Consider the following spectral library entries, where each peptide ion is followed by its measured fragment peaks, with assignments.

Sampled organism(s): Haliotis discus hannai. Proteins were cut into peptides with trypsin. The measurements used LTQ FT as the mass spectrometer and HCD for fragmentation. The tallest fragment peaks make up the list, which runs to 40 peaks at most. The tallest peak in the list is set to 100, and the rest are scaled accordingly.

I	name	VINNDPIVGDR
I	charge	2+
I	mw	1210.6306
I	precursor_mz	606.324
158.092  4 (y1-NH3), 171.076  3, 175.119  31 (y1), 176.159  2,
183.149  8 (int PI-CO), 184.071  3, 185.165  39 (a2), 186.153  2,
188.159  3, 195.040  2, 211.144  10 (int PI), 212.066  6,
213.159  9 (b2), 216.251  6, 228.134  4 (int IN), 229.093  9 (int NN),
230.170  23, 248.180  26, 287.191  2, 310.066  5,
310.212  5 (int PIV), 327.093  5, 328.690  3 (y6++), 330.140  4 (y3-NH3),
344.119  7 (int NND), 347.167  14 (y3), 368.684  3, 376.275  6,
424.145  3, 429.208  6 (y4-NH3), 446.235  14 (y4), 507.225  5,
559.319  6 (y5), 638.361  3 (y6-H2O), 639.343  4 (y6-NH3), 656.371  100 (y6),
771.398  4 (y7), 885.441  4 (y8), 982.457  5 (y9-NH3), 999.484  12 (y9)
Chance of being right: 99%

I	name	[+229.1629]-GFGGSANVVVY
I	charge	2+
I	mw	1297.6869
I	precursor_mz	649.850
120.081  8 (imm F), 136.076  8 (imm Y), 171.149  7 (int VV-CO), 175.119  5,
182.081  8 (y1), 186.087  6 (int AN), 199.144  4 (int VV), 230.170  43 (intact tag),
248.180  18, 281.149  6 (y2), 287.191  4 (b1), 309.165  6,
330.687  4, 344.684  8, 349.243  5, 376.275  18,
377.238  11, 401.705  4, 407.208  5, 416.213  30,
434.259  5 (b2), 448.275  6, 458.757  7, 460.245  8,
468.276  4, 472.755  6, 508.274  5, 548.302  9 (b4),
592.349  7, 607.339  4 (a5), 617.324  12 (b5-H2O), 635.334  27 (b5),
678.377  4 (a6), 706.371  29 (b6), 762.454  7, 792.418  9 (a7),
820.414  100 (b7), 831.418  7, 891.487  10 (a8), 919.482  22 (b8)
Chance of being right: 99%

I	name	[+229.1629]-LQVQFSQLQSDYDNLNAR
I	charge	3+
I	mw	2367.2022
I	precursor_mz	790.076
120.081  44 (imm F), 136.076  15 (imm Y), 175.119  17 (y1), 214.118  9,
216.098  17 (int SQ), 216.797  10, 228.134  10 (int QV), 230.170  19 (intact tag),
235.107  8 (int FS), 242.150  8 (int QL), 246.156  8 (y2), 285.694  8,
343.254  17 (b1), 345.155  7, 349.723  10, 360.198  10 (y3),
376.275  11, 423.257  8, 471.312  75 (b2), 473.283  8 (y4),
542.385  13 (a3), 570.380  59 (b3), 587.325  45 (y5), 587.405  9,
670.443  9 (a4), 698.439  100 (b4), 702.352  14 (y6), 845.507  23 (b5),
865.415  35 (y7), 914.527  11 (b6-H2O), 932.539  13 (b6), 949.565  7,
980.442  16 (y8), 1025.470  9, 1060.597  18 (b7), 1067.474  37 (y9),
1178.510  11 (y10-NH3), 1195.532  11 (y10), 1255.563  7, 1308.615  7 (y11)
Chance of being right: 99%

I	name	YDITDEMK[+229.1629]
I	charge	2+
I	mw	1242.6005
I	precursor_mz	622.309
120.081  17, 136.076  62 (imm Y), 142.122  5, 157.097  7,
171.076  5, 175.119  15, 176.159  8, 187.144  8 (int IT-CO),
188.159  7, 197.128  5 (int IT-H2O), 201.123  17 (int DI-CO), 207.113  10,
215.139  10 (int IT), 217.082  15 (int TD), 228.134  6, 229.118  7 (int DI),
230.170  92 (intact tag), 233.092  28, 245.077  8 (int DE), 248.180  38,
251.102  44 (a2), 279.097  66 (b2), 301.842  6, 312.155  9 (int DIT-H2O),
330.166  11 (int DIT), 346.124  8 (int TDE), 346.176  5, 376.275  100 (y1),
392.180  5 (b3), 473.328  5, 507.316  72 (y2), 536.306  14,
552.051  5, 618.348  17 (y3-H2O), 636.358  54 (y3), 647.338  6,
751.385  51 (y4), 834.422  5 (y5-H2O), 852.432  55 (y5), 965.517  7 (y6)
Chance of being right: 99%